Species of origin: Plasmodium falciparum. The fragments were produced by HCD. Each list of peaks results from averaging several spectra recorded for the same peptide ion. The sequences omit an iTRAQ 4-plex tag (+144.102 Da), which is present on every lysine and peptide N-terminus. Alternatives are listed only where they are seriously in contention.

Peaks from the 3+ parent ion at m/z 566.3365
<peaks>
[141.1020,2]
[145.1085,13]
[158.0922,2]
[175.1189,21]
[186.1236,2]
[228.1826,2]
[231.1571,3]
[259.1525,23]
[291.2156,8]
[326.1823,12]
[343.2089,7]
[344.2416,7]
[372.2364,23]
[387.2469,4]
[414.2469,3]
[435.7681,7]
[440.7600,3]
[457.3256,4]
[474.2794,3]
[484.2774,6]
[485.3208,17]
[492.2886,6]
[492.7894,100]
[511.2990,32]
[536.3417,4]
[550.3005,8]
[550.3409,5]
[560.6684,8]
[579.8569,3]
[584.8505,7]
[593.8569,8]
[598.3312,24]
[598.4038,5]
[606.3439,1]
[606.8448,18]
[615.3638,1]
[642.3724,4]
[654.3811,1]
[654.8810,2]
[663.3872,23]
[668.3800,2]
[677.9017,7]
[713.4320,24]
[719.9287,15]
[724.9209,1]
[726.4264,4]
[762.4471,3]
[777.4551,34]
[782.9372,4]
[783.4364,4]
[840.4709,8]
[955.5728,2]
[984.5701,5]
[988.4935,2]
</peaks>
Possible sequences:
1) NIILDNKSPAPAR | 0.99
Chemical formula: C69[13C]6H129N21[15N]2O21
Matched intensity: 81%
Backbone bonds with an ion: 12 of 12
Residues whose order the peaks leave open: none
Fragment ions: 145.1085 [intact tag] | 158.0922 [y1-NH3+] | 175.1189 [y1+] | 231.1571 [a1+] | 259.1525 [b1+] | 326.1823 [y3-NH3+] | 343.2089 [y3+] | 344.2416 [a2+] | 372.2364 [b2+] | 387.2469 [int NK] | 414.2469 [y4+] | 435.7681 [y7++] | 457.3256 [a3+] | 474.2794 [int NKS] | 484.2774 [y8-NH3++] | 485.3208 [b3+] | 492.7894 [y8++] | 511.2990 [y5+] | 550.3005 [y9++] | 550.3409 [b7++] | 584.8505 [b8-H2O++] | 593.8569 [b8++] | 598.3312 [y6+] | 598.4038 [b4+] | 606.8448 [y10++] | 615.3638 [int LDNK] | 654.3811 [y11-H2O++] | 654.8810 [y11-H2O++ 13C] | 663.3872 [y11++] | 677.9017 [b10++] | 713.4320 [b5+] | 719.9287 [y12++] | 726.4264 [b11++] | 984.5701 [y8+]